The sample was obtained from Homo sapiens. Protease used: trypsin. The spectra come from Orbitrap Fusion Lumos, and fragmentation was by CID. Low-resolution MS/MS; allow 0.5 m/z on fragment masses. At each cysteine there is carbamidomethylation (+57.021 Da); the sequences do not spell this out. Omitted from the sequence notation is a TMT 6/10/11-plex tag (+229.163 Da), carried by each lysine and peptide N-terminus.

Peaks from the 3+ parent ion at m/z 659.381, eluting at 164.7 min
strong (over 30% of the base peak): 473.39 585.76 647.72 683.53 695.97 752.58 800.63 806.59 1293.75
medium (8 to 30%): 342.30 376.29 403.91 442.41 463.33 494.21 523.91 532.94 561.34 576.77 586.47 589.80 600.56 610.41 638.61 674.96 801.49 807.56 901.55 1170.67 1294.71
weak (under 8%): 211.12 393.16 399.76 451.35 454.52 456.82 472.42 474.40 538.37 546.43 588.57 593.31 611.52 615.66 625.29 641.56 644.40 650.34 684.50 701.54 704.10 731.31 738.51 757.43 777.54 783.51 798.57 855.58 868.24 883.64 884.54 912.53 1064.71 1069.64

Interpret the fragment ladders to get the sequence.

The precursor is at m/z 659.381, its charge is 3+, and its neutral mass is 1975.121 Da.

y series | from C-terminus | start H2O + H+ (19.018):
y1 376.29: +357.27 = K(+229.16)
y2 473.39: +97.10 = P
y3 586.47: +113.08 = L/I
y4 683.53: +97.06 = P
y5 798.57: +115.04 = D
y6 855.58: +57.01 = G
y7 912.53: +56.95 = G
Last y ion to whole peptide (MH+): 1063.60 = a gap of unknown composition

The b-ion series, read from the N-terminus, with a start of 1.007 (one proton):
b ion 701.54: +700.53 = perhaps K(+229.16) + N, after taking off the terminal +229.16 (order unknown)
b ion 800.63: +99.09 = V
b ion 901.55: +100.92 = T
b ion 1064.71: +163.16 = Y
b ion 1293.75: +229.04 = perhaps D + N, or Q + T (order unknown)

Sequence with mass gaps: [700.53 Da]VTYGGDPLPK. Any L could be I.

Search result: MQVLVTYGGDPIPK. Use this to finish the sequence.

Gap 700.53 -> [TMT6plex]-MQVL (700.414)
Its calculated mass is 1975.122 Da, and the precursor gives 1975.121.

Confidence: high, 99%
Peak assignments: y4 2+ = 342.30 | y1 = 376.29 | y5 2+ = 399.76 | y7 2+ = 456.82 | y2 = 473.39 | y2 isotope = 474.40 | b7-H2O 2+ = 523.91 | b7 2+ = 532.94 | y8 2+ = 538.37 | b8 2+ = 561.34 | y3 = 586.47 | b9 2+ = 589.80 | y10 2+ or b10-H2O 2+ = 638.61 | b10 2+ = 647.72 | y4 = 683.53 | b11 2+ = 695.97 | b4 = 701.54 | b12 2+ = 752.58 | b5-NH3 = 783.51 | y5 = 798.57 | b5 = 800.63 | b5 isotope = 801.49 | y6 = 855.58 | b6-H2O = 883.64 | b6 = 901.55 | y7 = 912.53 | b7 = 1064.71 | b10 = 1293.75 | b10 isotope = 1294.71